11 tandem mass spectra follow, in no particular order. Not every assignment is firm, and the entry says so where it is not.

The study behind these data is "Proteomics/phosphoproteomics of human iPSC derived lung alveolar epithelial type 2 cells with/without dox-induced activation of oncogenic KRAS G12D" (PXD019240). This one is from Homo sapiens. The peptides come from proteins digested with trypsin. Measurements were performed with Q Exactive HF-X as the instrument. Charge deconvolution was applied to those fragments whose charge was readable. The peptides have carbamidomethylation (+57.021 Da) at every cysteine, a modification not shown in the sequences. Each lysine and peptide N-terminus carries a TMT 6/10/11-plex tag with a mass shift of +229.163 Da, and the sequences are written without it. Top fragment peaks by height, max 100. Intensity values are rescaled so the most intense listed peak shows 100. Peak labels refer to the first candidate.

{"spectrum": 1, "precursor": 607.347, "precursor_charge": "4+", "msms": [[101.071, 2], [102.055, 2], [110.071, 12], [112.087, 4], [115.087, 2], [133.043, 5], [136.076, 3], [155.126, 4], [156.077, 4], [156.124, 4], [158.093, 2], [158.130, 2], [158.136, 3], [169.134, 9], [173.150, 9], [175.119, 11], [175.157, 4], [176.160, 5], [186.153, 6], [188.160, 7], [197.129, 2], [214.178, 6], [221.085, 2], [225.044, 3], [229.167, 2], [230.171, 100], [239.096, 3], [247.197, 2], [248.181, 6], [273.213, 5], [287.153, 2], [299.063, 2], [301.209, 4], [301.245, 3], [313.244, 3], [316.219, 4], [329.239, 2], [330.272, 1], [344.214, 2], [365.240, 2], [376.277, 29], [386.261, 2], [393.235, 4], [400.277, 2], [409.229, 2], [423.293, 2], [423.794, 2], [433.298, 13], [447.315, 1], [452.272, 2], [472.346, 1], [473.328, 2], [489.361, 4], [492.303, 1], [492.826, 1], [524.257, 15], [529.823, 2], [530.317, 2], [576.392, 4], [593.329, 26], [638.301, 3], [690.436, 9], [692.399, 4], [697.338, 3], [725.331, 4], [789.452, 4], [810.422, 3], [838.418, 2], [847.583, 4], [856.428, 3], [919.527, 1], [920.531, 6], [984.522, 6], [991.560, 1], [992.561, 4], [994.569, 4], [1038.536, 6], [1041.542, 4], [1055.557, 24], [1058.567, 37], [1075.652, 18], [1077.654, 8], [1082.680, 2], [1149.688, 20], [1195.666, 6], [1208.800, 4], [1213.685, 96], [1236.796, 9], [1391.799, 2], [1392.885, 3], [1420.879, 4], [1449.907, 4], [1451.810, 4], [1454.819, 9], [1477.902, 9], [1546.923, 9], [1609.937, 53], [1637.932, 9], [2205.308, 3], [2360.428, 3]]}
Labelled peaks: 102.055 is immonium E, 133.043 is immonium C(cam), 136.076 is immonium Y, 230.171 is whole tag, 365.240 is a1, 376.277 is y1, 393.235 is b1, 433.298 is y2, 593.329 is y3, 692.399 is y4, 789.452 is y5, 1208.800 is a4, 1213.685 is p^2, 1236.796 is b4, 1392.885 is a6, 1420.879 is b6, 1449.907 is a7, 1477.902 is b7, 1609.937 is a8, 1637.932 is b8
Assignment: YKKEPSGCPVCGK (prob. 0.90)
Mods: only the fixed ones; Calculated mass: 2425.3633 Da

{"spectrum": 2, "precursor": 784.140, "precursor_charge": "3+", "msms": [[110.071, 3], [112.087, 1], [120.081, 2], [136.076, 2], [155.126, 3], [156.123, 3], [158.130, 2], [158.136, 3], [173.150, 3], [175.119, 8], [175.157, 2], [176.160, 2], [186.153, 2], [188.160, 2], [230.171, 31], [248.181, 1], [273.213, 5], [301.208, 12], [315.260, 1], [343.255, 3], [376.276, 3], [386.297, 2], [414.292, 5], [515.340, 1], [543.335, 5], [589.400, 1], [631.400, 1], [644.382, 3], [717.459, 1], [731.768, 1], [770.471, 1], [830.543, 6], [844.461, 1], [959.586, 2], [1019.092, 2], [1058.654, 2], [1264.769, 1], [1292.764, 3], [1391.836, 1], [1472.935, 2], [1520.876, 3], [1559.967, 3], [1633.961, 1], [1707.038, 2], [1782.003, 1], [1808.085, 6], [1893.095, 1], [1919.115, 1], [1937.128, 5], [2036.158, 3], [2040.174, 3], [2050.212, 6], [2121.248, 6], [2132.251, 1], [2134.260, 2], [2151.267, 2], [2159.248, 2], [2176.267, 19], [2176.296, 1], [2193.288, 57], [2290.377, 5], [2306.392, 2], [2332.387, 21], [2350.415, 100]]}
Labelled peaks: 112.087 is immonium R-NH3, 120.081 is immonium F, 175.119 is y1, 230.171 is whole tag, 273.213 is a1, 301.208 is b1, 386.297 is a2, 414.292 is b2, 515.340 is a3, 543.335 is b3, 589.400 is y3, 644.382 is b4, 717.459 is y4, 830.543 is y5, 959.586 is y6, 1058.654 is y7, 1264.769 is a8, 1292.764 is b8, 1391.836 is b9, 1472.935 is y9, 1520.876 is b10, 1559.967 is y10, 1633.961 is b11, 1707.038 is y11, 1808.085 is y12, 1919.115 is y13-H2O, 1937.128 is y13, 2050.212 is y14, 2176.296 is b14, 2350.415 is p
Assignment: AIETFSGKVELQGKR (prob. 0.99)
Mods: only the fixed ones; Calculated mass: 2349.3989 Da

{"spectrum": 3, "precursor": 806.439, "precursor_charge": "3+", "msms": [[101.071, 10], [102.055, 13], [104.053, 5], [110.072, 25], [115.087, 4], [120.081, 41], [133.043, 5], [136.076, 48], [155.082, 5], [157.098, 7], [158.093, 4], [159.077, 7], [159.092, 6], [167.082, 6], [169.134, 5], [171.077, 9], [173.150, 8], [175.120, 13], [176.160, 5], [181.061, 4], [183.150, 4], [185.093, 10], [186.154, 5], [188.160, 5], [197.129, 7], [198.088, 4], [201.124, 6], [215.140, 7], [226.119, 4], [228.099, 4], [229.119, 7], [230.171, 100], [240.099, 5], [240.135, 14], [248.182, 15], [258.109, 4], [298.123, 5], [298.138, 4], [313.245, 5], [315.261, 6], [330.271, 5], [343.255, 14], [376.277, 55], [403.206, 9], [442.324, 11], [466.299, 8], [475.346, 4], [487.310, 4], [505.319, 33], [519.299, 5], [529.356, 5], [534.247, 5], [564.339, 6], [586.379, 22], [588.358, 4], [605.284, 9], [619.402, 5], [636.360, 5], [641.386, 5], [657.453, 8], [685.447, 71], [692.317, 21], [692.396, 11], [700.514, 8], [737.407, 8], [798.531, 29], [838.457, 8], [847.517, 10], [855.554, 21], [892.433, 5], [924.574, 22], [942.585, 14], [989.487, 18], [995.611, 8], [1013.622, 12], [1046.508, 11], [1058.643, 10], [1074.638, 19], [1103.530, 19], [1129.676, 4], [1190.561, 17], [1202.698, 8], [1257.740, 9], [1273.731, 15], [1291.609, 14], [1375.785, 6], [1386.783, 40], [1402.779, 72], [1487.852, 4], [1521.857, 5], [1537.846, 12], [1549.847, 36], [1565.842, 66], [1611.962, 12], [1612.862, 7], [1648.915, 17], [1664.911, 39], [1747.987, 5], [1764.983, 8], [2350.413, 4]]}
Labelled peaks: 104.053 is immonium M, 158.093 is y1-NH3, 175.120 is y1, 230.171 is whole tag, 315.261 is a1, 343.255 is b1, 403.206 is y4, 442.324 is b2, 529.356 is b3, 534.247 is y5, 586.379 is b4, 605.284 is y6, 657.453 is a5, 685.447 is b5, 692.317 is y7, 798.531 is b6, 855.554 is b7, 892.433 is y9, 924.574 is b8-H2O, 942.585 is b8, 989.487 is y10, 995.611 is b9-H2O, 1013.622 is b9, 1046.508 is y11, 1103.530 is y12, 1190.561 is y13, 1291.609 is y14
Assignment: LVSGVLGSALTSGGPSLSAMGNGR (prob. 0.99)
Mods: only the fixed ones; Calculated mass: 2416.2947 Da

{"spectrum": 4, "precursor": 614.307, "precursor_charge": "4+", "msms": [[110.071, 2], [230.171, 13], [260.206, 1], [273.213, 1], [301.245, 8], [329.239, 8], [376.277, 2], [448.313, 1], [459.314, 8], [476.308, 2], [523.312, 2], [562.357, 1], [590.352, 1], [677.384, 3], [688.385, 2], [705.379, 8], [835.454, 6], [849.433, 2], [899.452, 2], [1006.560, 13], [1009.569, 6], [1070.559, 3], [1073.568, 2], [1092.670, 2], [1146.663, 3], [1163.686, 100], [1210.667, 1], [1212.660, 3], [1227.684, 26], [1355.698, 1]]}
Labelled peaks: 110.071 is immonium H, 230.171 is whole tag, 1355.698 is y9
Assignment: WCAVSEHEATKCQSFR (prob. 0.60)

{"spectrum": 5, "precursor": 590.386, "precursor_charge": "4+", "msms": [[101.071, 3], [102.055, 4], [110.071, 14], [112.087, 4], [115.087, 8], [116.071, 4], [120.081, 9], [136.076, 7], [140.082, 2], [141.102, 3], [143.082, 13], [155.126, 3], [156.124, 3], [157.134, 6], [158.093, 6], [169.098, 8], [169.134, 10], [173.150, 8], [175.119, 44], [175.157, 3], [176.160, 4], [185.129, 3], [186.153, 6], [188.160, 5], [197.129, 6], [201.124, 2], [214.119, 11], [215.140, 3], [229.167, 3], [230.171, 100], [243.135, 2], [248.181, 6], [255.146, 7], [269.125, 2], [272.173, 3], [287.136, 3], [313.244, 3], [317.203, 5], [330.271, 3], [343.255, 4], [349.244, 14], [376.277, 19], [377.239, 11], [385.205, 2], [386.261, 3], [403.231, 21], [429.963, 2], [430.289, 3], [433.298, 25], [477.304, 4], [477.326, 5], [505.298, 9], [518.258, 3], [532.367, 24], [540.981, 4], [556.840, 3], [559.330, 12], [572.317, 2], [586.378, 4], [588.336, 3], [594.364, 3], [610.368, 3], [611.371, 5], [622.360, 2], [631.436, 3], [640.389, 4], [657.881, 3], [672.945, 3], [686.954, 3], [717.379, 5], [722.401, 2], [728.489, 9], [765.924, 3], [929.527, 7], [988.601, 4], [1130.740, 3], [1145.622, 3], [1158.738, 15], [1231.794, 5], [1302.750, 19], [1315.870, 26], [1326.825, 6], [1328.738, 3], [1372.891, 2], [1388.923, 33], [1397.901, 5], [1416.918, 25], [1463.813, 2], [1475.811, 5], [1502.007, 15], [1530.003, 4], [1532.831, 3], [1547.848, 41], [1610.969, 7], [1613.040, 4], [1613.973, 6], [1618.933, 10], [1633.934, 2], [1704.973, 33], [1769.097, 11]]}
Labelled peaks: 230.171 is whole tag, 376.277 is y1, 433.298 is y2, 532.367 is y3, 631.436 is y4, 728.489 is y5, 1315.870 is b6, 1388.923 is a7, 1416.918 is b7, 1502.007 is a8, 1530.003 is b8, 1613.040 is b9-H2O
Assignment: GKSKLNTITPVVGK (prob. 0.99)
Mods: only the fixed ones; Calculated mass: 2357.5181 Da

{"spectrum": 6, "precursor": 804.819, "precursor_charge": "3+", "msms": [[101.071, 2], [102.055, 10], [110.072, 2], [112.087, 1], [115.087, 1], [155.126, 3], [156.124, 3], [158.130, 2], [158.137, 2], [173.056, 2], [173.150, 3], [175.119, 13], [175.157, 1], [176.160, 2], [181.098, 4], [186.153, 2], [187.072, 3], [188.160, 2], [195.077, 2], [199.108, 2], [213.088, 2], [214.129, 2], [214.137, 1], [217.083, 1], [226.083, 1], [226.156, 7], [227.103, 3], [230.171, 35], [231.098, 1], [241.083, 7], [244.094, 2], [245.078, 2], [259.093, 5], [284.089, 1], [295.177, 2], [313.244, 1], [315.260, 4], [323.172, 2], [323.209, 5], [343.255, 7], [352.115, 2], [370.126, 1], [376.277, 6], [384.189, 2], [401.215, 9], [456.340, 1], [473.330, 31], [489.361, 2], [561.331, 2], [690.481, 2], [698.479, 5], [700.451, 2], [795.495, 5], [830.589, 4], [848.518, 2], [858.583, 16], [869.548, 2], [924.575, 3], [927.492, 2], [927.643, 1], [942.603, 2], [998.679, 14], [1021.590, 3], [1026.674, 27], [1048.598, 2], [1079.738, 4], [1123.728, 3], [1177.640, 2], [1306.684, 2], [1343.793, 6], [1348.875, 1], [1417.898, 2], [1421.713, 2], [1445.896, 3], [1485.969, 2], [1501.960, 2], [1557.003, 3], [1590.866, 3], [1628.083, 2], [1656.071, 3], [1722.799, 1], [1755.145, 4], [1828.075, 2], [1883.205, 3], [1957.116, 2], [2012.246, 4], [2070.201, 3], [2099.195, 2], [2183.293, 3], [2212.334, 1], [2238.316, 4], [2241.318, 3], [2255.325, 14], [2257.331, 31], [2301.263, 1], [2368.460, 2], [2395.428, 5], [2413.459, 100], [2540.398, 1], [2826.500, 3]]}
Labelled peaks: 101.071 is immonium Q, 102.055 is immonium E, 112.087 is immonium R-NH3, 175.119 is y1, 230.171 is whole tag, 315.260 is a1, 343.255 is b1, 384.189 is y3-NH3, 401.215 is y3, 456.340 is b2, 927.492 is y8, 1485.969 is b7, 1557.003 is b8, 1628.083 is a9, 1656.071 is b9, 1755.145 is b10, 1828.075 is y12, 1883.205 is b11, 1957.116 is y13, 2012.246 is b12, 2070.201 is y14
Assignment: LLEKGKEAVVQEPER (prob. 0.90)
Mods: only the fixed ones; Calculated mass: 2411.4356 Da

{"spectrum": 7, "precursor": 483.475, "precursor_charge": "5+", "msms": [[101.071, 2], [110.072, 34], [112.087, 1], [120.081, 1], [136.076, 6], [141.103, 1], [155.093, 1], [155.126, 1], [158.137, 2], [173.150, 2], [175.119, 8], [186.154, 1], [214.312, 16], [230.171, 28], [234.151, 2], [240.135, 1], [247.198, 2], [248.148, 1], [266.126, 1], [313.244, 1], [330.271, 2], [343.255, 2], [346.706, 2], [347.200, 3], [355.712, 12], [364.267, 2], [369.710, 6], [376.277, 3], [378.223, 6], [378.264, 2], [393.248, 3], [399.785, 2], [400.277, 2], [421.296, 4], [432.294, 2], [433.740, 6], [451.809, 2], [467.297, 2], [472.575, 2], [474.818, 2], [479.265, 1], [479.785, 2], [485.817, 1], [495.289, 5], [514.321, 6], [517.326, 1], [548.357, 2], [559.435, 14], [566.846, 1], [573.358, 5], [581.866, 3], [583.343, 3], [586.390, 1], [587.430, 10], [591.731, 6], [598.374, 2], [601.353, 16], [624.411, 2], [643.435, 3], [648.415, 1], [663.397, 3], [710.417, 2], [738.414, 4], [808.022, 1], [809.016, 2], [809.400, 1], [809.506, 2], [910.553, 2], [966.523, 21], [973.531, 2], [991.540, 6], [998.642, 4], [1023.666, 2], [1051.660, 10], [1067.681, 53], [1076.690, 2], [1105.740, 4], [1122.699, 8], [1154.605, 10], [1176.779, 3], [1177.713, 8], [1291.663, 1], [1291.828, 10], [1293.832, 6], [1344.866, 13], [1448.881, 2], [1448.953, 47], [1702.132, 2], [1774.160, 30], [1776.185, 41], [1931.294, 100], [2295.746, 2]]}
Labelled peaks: 110.072 is immonium H, 112.087 is immonium R-NH3, 136.076 is immonium Y, 175.119 is y1, 230.171 is whole tag, 432.294 is b3^2, 517.326 is b5-H2O^2, 973.531 is y6-H2O, 991.540 is y6, 1023.666 is a5, 1051.660 is b5, 1122.699 is b6, 1154.605 is y7, 1291.663 is y8
Assignment: YIKTSAHYEENKSR (prob. 0.90)
Mods: only the fixed ones; Calculated mass: 2412.3370 Da

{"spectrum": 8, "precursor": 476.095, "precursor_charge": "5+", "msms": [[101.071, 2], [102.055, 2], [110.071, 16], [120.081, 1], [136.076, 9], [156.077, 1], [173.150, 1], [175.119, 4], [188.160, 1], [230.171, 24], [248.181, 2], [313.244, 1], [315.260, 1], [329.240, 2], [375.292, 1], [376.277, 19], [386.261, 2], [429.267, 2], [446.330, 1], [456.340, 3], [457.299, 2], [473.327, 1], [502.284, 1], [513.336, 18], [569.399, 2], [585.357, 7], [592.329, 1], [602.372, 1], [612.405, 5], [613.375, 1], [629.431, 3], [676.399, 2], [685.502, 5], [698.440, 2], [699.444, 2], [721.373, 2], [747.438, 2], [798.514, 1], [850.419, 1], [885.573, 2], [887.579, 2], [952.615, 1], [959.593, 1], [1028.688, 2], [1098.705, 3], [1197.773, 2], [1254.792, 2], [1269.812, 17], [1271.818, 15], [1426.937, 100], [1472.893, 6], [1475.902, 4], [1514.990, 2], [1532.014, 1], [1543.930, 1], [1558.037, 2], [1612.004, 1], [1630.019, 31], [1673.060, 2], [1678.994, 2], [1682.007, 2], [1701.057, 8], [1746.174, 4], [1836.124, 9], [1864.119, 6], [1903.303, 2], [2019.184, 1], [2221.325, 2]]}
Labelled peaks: 101.071 is immonium Q, 102.055 is immonium E, 110.071 is immonium H, 136.076 is immonium Y, 230.171 is whole tag, 315.260 is a1, 376.277 is y1, 456.340 is b2, 513.336 is y2, 676.399 is y3, 747.438 is y4, 959.593 is int KEKD, 1028.688 is b5, 1514.990 is b7, 1612.004 is b8-H2O, 1630.019 is b8, 1673.060 is a9, 1701.057 is b9, 1836.124 is a10, 1864.119 is b10
Assignment: LLSQKEKDAYHK (prob. 0.99)
Mods: only the fixed ones; Calculated mass: 2375.4348 Da

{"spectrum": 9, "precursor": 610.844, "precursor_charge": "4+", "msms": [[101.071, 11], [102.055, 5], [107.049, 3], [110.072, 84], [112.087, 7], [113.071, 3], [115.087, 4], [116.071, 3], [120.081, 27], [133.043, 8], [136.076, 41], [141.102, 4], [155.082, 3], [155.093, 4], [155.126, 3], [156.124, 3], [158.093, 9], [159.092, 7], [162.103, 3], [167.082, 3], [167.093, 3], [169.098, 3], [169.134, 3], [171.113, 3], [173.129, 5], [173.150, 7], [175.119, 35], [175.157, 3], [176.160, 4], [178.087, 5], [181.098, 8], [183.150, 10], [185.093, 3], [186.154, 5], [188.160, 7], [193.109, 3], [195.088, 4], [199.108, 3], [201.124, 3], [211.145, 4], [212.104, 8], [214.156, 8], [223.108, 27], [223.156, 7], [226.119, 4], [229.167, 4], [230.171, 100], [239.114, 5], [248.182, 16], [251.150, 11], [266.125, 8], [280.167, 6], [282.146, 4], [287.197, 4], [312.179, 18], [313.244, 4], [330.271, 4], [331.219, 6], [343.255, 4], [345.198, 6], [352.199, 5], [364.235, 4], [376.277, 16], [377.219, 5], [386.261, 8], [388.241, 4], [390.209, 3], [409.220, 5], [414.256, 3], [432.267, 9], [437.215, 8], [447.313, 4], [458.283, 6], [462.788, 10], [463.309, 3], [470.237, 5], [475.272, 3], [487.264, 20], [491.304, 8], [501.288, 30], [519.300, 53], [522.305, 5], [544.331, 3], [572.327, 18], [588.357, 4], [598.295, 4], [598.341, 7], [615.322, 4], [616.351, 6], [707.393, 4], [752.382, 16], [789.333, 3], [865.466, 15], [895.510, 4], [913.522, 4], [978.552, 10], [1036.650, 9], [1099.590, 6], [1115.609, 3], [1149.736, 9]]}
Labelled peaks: 101.071 is immonium Q, 110.072 is immonium H, 112.087 is immonium R-NH3, 158.093 is y1-NH3, 175.119 is y1, 226.119 is int PAG, 230.171 is whole tag, 282.146 is int SPP, 331.219 is b1, 352.199 is int THL, 364.235 is int HLI, 390.209 is y4, 414.256 is b2-H2O, 432.267 is b2, 437.215 is int PTTH, 470.237 is y5-NH3, 487.264 is y5, 491.304 is a3, 501.288 is b3-H2O, 519.300 is b3, 588.357 is a4, 598.295 is y6-NH3, 598.341 is b4-H2O, 615.322 is y6, 616.351 is b4, 752.382 is y7, 865.466 is y8, 895.510 is b7-H2O, 913.522 is b7, 978.552 is y9, 1115.609 is y10
Assignment: TTSPPLSIPTTHLIHQPAGSR (prob. 0.99)
Mods: only the fixed ones; Calculated mass: 2439.3437 Da

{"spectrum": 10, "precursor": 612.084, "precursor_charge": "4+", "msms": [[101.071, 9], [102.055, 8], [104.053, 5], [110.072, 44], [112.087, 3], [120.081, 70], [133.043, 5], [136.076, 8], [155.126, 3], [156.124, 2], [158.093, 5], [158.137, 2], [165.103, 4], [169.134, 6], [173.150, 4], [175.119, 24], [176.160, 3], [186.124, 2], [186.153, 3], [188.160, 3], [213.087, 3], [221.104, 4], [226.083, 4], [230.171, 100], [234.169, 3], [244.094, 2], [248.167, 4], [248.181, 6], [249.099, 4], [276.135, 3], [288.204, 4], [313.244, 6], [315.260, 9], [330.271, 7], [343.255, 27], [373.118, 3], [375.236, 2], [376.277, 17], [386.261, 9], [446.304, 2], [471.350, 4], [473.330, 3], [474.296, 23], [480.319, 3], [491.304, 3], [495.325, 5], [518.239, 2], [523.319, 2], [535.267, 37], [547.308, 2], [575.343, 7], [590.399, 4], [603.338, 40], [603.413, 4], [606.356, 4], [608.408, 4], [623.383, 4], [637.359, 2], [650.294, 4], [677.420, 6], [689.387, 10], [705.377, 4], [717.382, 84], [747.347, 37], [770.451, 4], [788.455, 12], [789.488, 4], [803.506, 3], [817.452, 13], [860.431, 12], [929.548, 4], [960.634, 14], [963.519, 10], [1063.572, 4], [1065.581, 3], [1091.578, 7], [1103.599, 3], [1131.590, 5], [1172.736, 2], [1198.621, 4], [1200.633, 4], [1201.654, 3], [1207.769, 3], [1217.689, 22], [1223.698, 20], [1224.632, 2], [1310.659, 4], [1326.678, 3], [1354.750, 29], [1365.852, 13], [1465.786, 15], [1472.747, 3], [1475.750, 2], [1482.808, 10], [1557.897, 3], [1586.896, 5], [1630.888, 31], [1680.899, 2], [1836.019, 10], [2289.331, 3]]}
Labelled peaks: 101.071 is immonium Q, 102.055 is immonium E, 104.053 is immonium M, 110.072 is immonium H, 112.087 is immonium R-NH3, 120.081 is immonium F, 133.043 is immonium C(cam), 158.093 is y1-NH3, 175.119 is y1, 213.087 is int PD, 226.083 is int EN-H2O, 230.171 is whole tag, 244.094 is int EN, 276.135 is int FQ, 288.204 is y2, 315.260 is a1, 343.255 is b1, 373.118 is int PDC, 375.236 is y3, 446.304 is a2, 471.350 is int KL, 474.296 is b2, 495.325 is int HK, 518.239 is y4-NH3, 535.267 is y4, 575.343 is a3, 603.338 is b3, 608.408 is int HKL, 623.383 is int QHK, 650.294 is y5, 689.387 is a4, 717.382 is b4, 747.347 is y6, 770.451 is int FQHK, 860.431 is y7, 963.519 is b6, 1091.578 is b7, 1217.689 is y8, 1354.750 is y9, 1465.786 is y10-NH3, 1482.808 is y10
Assignment: IMENVFQHKLPDCSLR (prob. 0.99)
Mods: only the fixed ones; Calculated mass: 2444.3074 Da

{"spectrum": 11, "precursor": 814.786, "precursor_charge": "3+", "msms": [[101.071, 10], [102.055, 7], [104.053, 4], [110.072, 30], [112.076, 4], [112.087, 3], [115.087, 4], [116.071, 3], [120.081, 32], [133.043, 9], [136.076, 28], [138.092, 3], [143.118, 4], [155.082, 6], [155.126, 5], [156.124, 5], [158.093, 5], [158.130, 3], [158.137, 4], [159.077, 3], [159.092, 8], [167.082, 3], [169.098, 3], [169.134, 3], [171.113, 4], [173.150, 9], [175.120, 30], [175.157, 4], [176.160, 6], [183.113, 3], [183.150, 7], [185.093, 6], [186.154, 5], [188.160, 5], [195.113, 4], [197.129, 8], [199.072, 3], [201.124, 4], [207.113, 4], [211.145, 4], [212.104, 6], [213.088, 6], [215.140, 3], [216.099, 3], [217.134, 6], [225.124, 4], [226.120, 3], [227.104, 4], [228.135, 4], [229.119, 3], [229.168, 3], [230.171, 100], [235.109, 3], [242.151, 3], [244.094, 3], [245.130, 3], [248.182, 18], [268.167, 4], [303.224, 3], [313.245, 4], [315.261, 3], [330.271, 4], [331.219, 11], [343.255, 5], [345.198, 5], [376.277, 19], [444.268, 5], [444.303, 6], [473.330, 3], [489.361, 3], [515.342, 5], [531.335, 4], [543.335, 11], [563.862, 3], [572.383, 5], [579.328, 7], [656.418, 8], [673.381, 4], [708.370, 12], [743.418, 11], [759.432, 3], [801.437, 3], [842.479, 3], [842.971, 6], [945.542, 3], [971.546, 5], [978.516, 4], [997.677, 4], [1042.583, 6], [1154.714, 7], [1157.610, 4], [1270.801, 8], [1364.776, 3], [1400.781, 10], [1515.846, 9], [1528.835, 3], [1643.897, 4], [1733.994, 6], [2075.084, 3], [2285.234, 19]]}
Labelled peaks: 101.071 is immonium Q, 102.055 is immonium E, 104.053 is immonium M, 112.087 is immonium R-NH3, 158.093 is y1-NH3, 159.092 is immonium W, 175.120 is y1, 230.171 is whole tag, 673.381 is y5, 801.437 is y6, 971.546 is y8, 1042.583 is y9, 1154.714 is b8, 1157.610 is y10, 1400.781 is b10, 1528.835 is b12
Assignment: RVVLLSQEMDAGLQAWQLR (prob. 0.90)
Mods: only the fixed ones; Calculated mass: 2441.3416 Da
Another precursor seems to contribute: TIAQDYGVLKADEGISFR (3+), giving 444.303 is b2, 515.342 is b3, 579.328 is y5, 708.370 is y6, 978.516 is b7, 1364.776 is y10, 1733.994 is b12